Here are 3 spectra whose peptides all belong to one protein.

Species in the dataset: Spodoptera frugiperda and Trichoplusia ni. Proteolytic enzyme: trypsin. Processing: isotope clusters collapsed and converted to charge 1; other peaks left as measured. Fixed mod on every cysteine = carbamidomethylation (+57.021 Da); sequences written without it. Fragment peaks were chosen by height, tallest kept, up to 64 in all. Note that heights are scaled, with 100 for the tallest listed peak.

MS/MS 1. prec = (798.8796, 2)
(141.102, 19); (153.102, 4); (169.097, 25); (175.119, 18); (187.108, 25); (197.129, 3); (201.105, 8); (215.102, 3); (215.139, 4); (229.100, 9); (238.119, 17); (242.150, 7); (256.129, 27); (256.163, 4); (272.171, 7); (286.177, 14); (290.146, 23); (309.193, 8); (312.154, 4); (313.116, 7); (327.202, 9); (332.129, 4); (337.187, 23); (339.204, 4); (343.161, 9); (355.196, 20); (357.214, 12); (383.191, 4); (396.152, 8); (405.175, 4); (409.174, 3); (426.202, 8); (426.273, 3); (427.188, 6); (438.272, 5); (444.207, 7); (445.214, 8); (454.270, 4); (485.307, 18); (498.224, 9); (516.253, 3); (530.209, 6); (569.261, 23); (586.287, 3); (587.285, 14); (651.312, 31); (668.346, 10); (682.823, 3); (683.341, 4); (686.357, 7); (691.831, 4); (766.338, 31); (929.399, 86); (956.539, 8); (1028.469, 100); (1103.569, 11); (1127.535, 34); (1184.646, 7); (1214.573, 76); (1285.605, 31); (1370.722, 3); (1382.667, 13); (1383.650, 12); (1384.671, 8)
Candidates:
1. DVPASVVYDFVDDR [0.99]
Fragment assignments:
(141.102, 19) int. PA-CO; (153.102, 4) unknown; (169.097, 25) int. PA; (175.119, 18) y1; (187.108, 25) a2; (197.129, 3) int. VP; (201.105, 8) unknown; (215.102, 3) b2; (215.139, 4) unknown; (229.100, 9) unknown; (238.119, 17) int. PAS-H2O; (242.150, 7) unknown; (256.129, 27) int. PAS; (256.163, 4) unknown; (272.171, 7) unknown; (286.177, 14) int. SVV; (290.146, 23) y2; (309.193, 8) unknown; (312.154, 4) b3; (313.116, 7) unknown; (327.202, 9) unknown; (332.129, 4) unknown; (337.187, 23) unknown; (339.204, 4) unknown; (343.161, 9) unknown; (355.196, 20) a4; (357.214, 12) int. ASVV; (383.191, 4) b4; (396.152, 8) unknown; (405.175, 4) y3; (409.174, 3) unknown; (426.202, 8) unknown; (426.273, 3) unknown; (427.188, 6) unknown; (438.272, 5) unknown; (444.207, 7) unknown; (445.214, 8) unknown; (454.270, 4) unknown; (485.307, 18) unknown; (498.224, 9) unknown; (516.253, 3) unknown; (530.209, 6) unknown; (569.261, 23) unknown; (586.287, 3) unknown; (587.285, 14) unknown; (651.312, 31) y5; (668.346, 10) unknown; (682.823, 3) y12-H2O++; (683.341, 4) unknown; (686.357, 7) unknown; (691.831, 4) y12++; (766.338, 31) y6; (929.399, 86) y7; (956.539, 8) unknown; (1028.469, 100) y8; (1103.569, 11) unknown; (1127.535, 34) y9; (1184.646, 7) unknown; (1214.573, 76) y10; (1285.605, 31) y11; (1370.722, 3) unknown; (1382.667, 13) y12; (1383.650, 12) unknown; (1384.671, 8) unknown

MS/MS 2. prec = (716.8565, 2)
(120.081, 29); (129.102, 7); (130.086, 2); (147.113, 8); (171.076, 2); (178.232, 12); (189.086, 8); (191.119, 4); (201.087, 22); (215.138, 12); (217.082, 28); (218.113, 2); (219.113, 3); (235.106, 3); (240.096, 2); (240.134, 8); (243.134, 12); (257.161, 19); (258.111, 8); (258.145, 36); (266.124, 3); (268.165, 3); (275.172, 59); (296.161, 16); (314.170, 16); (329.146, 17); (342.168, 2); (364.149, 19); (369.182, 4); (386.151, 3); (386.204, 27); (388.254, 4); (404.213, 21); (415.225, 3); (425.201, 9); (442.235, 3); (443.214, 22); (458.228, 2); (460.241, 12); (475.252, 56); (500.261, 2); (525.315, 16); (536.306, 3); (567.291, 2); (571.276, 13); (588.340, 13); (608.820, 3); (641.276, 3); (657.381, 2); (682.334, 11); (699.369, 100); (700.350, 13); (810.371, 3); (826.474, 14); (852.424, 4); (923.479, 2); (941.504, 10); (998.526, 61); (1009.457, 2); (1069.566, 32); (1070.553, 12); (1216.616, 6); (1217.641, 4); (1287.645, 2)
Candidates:
1. TDFAGDSTLHQLK [0.85]
2. TDFAGDSTLHLQK [0.10]
Fragment assignments (top candidate):
(120.081, 29) imm. F; (129.102, 7) y1-H2O; (130.086, 2) y1-NH3; (147.113, 8) y1; (171.076, 2) unknown; (178.232, 12) unknown; (189.086, 8) a2; (191.119, 4) unknown; (201.087, 22) unknown; (215.138, 12) unknown; (217.082, 28) b2; (218.113, 2) unknown; (219.113, 3) unknown; (235.106, 3) unknown; (240.096, 2) unknown; (240.134, 8) unknown; (243.134, 12) unknown; (257.161, 19) unknown; (258.111, 8) unknown; (258.145, 36) unknown; (266.124, 3) unknown; (268.165, 3) unknown; (275.172, 59) unknown; (296.161, 16) unknown; (314.170, 16) unknown; (329.146, 17) unknown; (342.168, 2) unknown; (364.149, 19) b3; (369.182, 4) unknown; (386.151, 3) unknown; (386.204, 27) unknown; (388.254, 4) y3; (404.213, 21) unknown; (415.225, 3) unknown; (425.201, 9) unknown; (442.235, 3) unknown; (443.214, 22) unknown; (458.228, 2) unknown; (460.241, 12) unknown; (475.252, 56) unknown; (500.261, 2) unknown; (525.315, 16) y4; (536.306, 3) unknown; (567.291, 2) unknown; (571.276, 13) unknown; (588.340, 13) unknown; (608.820, 3) y11++; (641.276, 3) unknown; (657.381, 2) unknown; (682.334, 11) unknown; (699.369, 100) unknown; (700.350, 13) unknown; (810.371, 3) unknown; (826.474, 14) y7; (852.424, 4) unknown; (923.479, 2) unknown; (941.504, 10) y8; (998.526, 61) y9; (1009.457, 2) unknown; (1069.566, 32) y10; (1070.553, 12) unknown; (1216.616, 6) y11; (1217.641, 4) unknown; (1287.645, 2) unknown

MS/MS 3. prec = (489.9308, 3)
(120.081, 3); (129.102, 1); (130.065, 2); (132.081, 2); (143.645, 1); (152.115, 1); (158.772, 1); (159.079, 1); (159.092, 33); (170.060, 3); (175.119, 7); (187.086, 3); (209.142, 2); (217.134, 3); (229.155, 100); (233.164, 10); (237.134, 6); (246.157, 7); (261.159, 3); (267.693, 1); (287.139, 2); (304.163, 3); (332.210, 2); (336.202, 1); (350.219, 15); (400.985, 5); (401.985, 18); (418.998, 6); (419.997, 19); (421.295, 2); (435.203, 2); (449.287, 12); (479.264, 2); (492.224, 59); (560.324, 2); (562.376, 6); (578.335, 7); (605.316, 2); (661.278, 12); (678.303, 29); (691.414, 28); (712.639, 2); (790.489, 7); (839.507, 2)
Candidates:
1. LVHVLEVWGMER [0.99]
Fragment assignments:
(120.081, 3) unknown; (129.102, 1) unknown; (130.065, 2) unknown; (132.081, 2) unknown; (143.645, 1) unknown; (152.115, 1) unknown; (158.772, 1) unknown; (159.079, 1) unknown; (159.092, 33) imm. W; (170.060, 3) unknown; (175.119, 7) y1; (187.086, 3) unknown; (209.142, 2) int. VH-CO; (217.134, 3) unknown; (229.155, 100) unknown; (233.164, 10) unknown; (237.134, 6) int. VH; (246.157, 7) unknown; (261.159, 3) unknown; (267.693, 1) unknown; (287.139, 2) y2-NH3; (304.163, 3) y2; (332.210, 2) b3-H2O; (336.202, 1) int. VHV; (350.219, 15) b3; (400.985, 5) unknown; (401.985, 18) unknown; (418.998, 6) unknown; (419.997, 19) unknown; (421.295, 2) a4; (435.203, 2) y3; (449.287, 12) b4; (479.264, 2) int. HVLE; (492.224, 59) y4; (560.324, 2) unknown; (562.376, 6) b5; (578.335, 7) unknown; (605.316, 2) unknown; (661.278, 12) y5-NH3; (678.303, 29) y5; (691.414, 28) b6; (712.639, 2) unknown; (790.489, 7) b7; (839.507, 2) unknown

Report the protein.
Germinal-center associated nuclear protein (LOC113504449, A0A7E5WP52, Trichoplusia ni).

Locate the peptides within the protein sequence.
LVHVLEVWGMER (45-56), DVPASVVYDFVDDR (99-112), TDFAGDSTLHQLK (338-350).

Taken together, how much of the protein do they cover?
Of the 379 residues in the protein, the peptides cover 39, or 10%.